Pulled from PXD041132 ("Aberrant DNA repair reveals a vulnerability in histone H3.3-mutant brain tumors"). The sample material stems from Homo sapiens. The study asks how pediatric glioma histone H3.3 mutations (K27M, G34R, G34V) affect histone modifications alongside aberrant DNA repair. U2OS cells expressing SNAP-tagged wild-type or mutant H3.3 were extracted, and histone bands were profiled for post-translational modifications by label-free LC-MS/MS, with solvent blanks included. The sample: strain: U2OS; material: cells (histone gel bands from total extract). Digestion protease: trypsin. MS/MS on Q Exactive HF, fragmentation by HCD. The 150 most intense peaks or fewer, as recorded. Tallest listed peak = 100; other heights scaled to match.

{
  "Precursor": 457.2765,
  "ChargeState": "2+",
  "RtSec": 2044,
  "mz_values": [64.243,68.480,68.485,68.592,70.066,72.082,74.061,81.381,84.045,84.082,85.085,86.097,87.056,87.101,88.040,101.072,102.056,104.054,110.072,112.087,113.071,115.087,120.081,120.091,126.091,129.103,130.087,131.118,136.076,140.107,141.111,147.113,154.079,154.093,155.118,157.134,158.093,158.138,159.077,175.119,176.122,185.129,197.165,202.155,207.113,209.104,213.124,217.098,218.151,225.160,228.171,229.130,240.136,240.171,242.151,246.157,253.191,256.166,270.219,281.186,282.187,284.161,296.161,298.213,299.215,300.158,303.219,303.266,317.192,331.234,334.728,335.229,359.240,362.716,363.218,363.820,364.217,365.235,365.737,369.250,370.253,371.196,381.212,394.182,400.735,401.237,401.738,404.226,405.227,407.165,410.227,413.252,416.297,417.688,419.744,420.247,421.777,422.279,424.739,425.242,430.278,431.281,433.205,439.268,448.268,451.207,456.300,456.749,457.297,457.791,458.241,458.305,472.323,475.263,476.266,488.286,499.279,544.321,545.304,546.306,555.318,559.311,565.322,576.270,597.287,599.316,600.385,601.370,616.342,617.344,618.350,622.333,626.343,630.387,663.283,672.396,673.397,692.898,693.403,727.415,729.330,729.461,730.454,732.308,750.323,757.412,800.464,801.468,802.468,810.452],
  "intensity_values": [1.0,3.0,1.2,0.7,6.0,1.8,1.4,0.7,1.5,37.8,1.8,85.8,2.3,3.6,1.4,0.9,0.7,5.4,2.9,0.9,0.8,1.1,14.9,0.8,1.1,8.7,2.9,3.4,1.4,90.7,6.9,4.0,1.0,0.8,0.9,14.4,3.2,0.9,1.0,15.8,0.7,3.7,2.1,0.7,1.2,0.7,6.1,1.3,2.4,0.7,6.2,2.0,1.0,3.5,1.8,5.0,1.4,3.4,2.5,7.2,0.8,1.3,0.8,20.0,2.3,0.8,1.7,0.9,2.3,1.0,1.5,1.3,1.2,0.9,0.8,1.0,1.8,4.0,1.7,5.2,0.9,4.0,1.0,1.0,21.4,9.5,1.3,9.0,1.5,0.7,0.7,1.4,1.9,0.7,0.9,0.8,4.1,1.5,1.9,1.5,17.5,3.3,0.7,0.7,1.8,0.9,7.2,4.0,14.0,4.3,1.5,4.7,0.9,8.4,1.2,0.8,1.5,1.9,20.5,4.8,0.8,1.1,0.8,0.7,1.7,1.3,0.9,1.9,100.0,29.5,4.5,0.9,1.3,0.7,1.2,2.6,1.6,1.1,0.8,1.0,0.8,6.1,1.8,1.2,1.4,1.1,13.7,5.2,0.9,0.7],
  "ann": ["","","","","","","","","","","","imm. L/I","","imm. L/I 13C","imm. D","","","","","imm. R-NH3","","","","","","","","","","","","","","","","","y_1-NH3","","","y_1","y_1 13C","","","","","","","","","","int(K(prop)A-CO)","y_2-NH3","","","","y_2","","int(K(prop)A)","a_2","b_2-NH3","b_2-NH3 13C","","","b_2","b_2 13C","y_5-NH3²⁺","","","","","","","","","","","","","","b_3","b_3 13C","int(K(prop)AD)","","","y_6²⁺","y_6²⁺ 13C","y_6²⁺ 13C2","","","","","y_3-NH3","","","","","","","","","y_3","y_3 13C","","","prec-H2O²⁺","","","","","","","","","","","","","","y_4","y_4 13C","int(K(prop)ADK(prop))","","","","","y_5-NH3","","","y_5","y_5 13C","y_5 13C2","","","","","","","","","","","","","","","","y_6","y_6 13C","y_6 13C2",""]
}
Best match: LK(prop)ADK(prop)AR
Estimated probability: 0.90
Runners-up: none found
Mods: propionylation on K2 and propionylation on K5
Precursor error: -0.9 ppm
Intensity explained: 52%
Backbone bonds with an ion: 6 of 6
Precursor neutral mass: 912.538 Da